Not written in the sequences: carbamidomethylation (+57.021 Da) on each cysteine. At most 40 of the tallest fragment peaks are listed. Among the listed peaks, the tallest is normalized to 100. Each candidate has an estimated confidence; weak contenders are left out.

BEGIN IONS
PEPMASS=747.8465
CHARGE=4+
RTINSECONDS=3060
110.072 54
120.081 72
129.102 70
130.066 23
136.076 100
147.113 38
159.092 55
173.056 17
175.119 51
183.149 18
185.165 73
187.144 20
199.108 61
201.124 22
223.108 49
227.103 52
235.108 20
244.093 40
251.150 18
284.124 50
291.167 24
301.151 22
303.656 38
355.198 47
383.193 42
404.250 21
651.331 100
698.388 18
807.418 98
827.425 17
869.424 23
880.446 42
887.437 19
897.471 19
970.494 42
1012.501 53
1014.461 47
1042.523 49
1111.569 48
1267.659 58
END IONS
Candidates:
* N[+0.9840]GALSTHNWTYWQCGQYLGVGPGAHGR (60%)
* none of these (40%)
Observed mass: 2987.357 Da
Annotation:
| m/z | ion |
|---|---|
| 110.072 | imm. H |
| 136.076 | imm. Y |
| 159.092 | imm. W |
| 173.056 | b2 |
| 175.119 | y1 |
| 244.093 | b3 |
| 651.331 | y7 |
| 807.418 | y9 |

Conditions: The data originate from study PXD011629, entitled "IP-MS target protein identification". The protein sample was treated with trypsin for digestion. Fragmentation mode: HCD.